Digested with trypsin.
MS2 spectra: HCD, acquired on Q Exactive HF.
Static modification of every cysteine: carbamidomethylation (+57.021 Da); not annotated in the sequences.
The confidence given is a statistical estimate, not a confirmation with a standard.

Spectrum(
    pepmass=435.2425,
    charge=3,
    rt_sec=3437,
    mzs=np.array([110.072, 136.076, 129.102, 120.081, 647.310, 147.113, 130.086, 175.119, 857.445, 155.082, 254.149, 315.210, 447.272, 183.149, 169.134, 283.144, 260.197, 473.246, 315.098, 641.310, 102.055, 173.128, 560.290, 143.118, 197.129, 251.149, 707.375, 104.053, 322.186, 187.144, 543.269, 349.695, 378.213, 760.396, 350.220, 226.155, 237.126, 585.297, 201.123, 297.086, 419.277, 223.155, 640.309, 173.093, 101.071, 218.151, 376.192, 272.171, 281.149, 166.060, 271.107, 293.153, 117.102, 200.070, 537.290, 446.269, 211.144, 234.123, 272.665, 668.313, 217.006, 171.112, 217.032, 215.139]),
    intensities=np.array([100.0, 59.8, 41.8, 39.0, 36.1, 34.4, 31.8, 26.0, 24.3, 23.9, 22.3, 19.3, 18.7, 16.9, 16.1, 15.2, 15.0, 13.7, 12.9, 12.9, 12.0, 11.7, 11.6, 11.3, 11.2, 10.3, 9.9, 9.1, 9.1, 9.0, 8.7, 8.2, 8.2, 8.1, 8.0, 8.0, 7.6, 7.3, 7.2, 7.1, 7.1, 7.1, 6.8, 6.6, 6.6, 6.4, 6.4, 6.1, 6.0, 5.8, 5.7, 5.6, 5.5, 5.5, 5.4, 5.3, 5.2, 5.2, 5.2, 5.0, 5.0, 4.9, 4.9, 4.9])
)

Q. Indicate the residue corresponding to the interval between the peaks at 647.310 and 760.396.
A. Here the gap is 113.086, a match for leucine or isoleucine (L/I) with its residue mass of 113.084.

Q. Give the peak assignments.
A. [(175.119, "y1 +R"), (376.192, "y3 +SN"), (473.246, "y4 +P"), (237.126, "y4++"), (647.310, "y6 +SS"), (760.396, "y7 +L"), (857.445, "y8 +P"), (197.129, "b2 +PV"), (447.272, "b4 +IH"), (272.665, "b5++ +P"), (169.134, "a2"), (419.277, "a4"), (350.220, "VIH internal"), (110.072, "imm. H")]

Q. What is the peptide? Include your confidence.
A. PVIHPLSSPSNR
ID confidence: secure

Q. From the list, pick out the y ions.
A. y1, y3, y4, y6, y7 and y8.

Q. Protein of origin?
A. Cytosolic arginine sensor for mTORC1 subunit 2 (CASTOR2, A6NHX0), residues 174 to 185.

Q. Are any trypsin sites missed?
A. None.